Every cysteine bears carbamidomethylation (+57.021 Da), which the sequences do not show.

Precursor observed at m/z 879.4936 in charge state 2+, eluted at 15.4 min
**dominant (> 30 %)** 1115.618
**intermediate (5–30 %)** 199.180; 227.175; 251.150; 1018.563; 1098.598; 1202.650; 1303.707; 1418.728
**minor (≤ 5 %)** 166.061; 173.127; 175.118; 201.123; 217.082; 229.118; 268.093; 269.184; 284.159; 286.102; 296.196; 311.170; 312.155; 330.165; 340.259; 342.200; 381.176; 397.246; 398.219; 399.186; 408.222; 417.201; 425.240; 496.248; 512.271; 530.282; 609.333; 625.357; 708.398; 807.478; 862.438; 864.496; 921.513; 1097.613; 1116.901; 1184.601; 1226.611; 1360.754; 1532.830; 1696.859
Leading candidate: LLLDTSPPGGVVLSSFR 99%
Theoretical neutral mass: 1756.9723 Da | Error: +0.2 ppm | Share of listed intensity explained: 85% | Backbone bonds with an ion: 13 of 16 | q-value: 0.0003 | Precursor neutral mass: 1756.973 Da | Residues the ladder does not order: S14-F16
Fragment annotation:
* 173.127 = internal LS-CO
* 175.118 = y1
* 199.180 = a2
* 201.123 = internal LS
* 217.082 = internal DT
* 227.175 = b2
* 229.118 = internal LD
* 311.170 = internal PGGV
* 312.155 = internal LDT-H2O
* 330.165 = internal LDT
* 340.259 = b3
* 342.200 = internal LLD
* 408.222 = internal PPGGV
* 496.248 = y4
* 609.333 = y5
* 625.357 = b6-H2O
* 708.398 = y6
* 807.478 = y7
* 864.496 = y8
* 921.513 = y9
* 1018.563 = y10
* 1097.613 = y11-H2O
* 1098.598 = y11-NH3
* 1115.618 = y11
* 1202.650 = y12
* 1303.707 = y13
* 1418.728 = y14

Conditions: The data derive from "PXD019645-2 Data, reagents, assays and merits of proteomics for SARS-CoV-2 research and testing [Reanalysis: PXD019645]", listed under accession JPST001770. The study provides deep-scale proteomes of cell lines used in SARS-CoV-2 research (Calu-3, Caco-2, ACE2-transfected A549 and Vero E6) and follows proteome changes in Vero E6 cells on viral infection. It also builds spectral libraries for DIA and PRM assays of SARS-CoV-2 proteins. Digestion: trypsin. Tandem mass spectra were obtained on Orbitrap Fusion Lumos.